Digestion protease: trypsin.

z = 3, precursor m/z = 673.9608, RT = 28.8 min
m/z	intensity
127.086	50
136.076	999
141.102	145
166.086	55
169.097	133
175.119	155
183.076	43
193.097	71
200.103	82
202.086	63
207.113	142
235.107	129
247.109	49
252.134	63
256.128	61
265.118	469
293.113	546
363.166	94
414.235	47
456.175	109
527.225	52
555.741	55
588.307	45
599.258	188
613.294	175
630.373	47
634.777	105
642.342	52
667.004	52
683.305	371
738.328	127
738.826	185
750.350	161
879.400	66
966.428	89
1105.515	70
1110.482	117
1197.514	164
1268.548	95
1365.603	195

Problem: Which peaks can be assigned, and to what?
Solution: {"136.076": "Imm-Y", "141.102": "PA-CO internal", "169.097": "PA internal", "175.119": "y1", "200.103": "AQ internal", "207.113": "YA-CO internal", "235.107": "YA internal", "256.128": "PAS internal", "265.118": "a2", "293.113": "b2", "363.166": "YAQ internal", "456.175": "b3", "555.741": "y10^2+", "599.258": "y11^2+", "613.294": "y5", "634.777": "y12^2+", "683.305": "y13^2+", "738.328": "y14-H2O^2+", "738.826": "y14-NH3^2+", "750.350": "y6", "879.400": "y7", "966.428": "y8", "1110.482": "y10", "1197.514": "y11", "1268.548": "y12", "1365.603": "y13"}

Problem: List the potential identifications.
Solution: YEYAQPASGSSEHSTSYR
Est. probability: 99%